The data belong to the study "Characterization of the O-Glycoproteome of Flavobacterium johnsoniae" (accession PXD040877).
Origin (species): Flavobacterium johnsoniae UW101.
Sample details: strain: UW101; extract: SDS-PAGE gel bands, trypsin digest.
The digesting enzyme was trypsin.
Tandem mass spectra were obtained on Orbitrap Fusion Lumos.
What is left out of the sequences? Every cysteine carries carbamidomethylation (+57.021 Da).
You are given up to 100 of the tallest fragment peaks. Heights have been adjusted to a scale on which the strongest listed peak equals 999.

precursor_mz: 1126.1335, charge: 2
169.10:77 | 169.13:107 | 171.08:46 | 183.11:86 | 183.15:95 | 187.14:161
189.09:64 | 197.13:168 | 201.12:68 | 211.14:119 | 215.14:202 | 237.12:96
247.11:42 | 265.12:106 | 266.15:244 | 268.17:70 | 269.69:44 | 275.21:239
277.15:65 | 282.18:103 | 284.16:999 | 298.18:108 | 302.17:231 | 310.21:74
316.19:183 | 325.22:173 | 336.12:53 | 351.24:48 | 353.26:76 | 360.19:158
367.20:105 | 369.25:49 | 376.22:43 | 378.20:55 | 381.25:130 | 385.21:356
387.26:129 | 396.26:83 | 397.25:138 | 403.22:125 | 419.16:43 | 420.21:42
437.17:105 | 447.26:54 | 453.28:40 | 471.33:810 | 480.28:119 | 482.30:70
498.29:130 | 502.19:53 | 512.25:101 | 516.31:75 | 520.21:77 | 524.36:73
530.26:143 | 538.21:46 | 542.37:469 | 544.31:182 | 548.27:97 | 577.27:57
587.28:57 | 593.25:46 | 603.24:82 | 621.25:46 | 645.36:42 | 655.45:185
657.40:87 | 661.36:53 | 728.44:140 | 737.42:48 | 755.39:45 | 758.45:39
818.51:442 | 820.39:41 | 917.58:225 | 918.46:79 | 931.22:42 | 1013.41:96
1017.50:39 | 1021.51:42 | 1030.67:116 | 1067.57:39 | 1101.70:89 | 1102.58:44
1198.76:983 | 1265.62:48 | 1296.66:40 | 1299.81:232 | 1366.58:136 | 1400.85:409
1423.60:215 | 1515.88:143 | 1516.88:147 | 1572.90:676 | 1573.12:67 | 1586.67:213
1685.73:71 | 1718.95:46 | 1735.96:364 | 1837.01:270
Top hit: ISTITYGDTTPALVYIAPVKK
Est. probability: 99%
Modifications: none
Error: +0.6 ppm
Matched intensity: 72%
Bond coverage: 17 of 20
Source protein: Hypothetical lipoprotein (Fjoh_0405, A5FMX3)
Observed mass: 2250.252 Da
Termini: one end was not made by the enzyme
Assigned peaks: [(169.10, "internal-PA"), (169.13, "internal-PV-28"), (171.08, "internal-ST-18"), (183.11, "b2-18"), (187.14, "internal-TI-28"), (189.09, "internal-ST"), (197.13, "internal-PV"), (201.12, "b2"), (215.14, "internal-TI"), (237.12, "internal-TY-28"), (247.11, "internal-TY-18"), (265.12, "internal-TY"), (268.17, "internal-APV"), (275.21, "y2"), (277.15, "internal-YI"), (282.18, "internal-PAL"), (284.16, "b3-18"), (298.18, "internal-TIT-18"), (302.17, "b3"), (316.19, "internal-TIT"), (325.22, "internal-PVK"), (336.12, "internal-YGD"), (360.19, "internal-ITY-18"), (376.22, "internal-LVY"), (378.20, "internal-ITY"), (381.25, "internal-PALV"), (396.26, "internal-APVK"), (397.25, "b4-18"), (403.22, "internal-STIT"), (437.17, "internal-TYGD"), (447.26, "internal-ALVY"), (471.33, "y4"), (498.29, "b5-18"), (542.37, "y5"), (544.31, "internal-PALVY"), (655.45, "y6"), (657.40, "internal-PALVYI"), (661.36, "b6-18"), (758.45, "y14^2"), (818.51, "y7"), (917.58, "y8"), (1030.67, "y9"), (1101.70, "y10"), (1198.76, "y11"), (1299.81, "y12"), (1400.85, "y13"), (1515.88, "y14"), (1516.88, "y14+i"), (1572.90, "y15"), (1718.95, "y16-17"), (1735.96, "y16"), (1837.01, "y17")]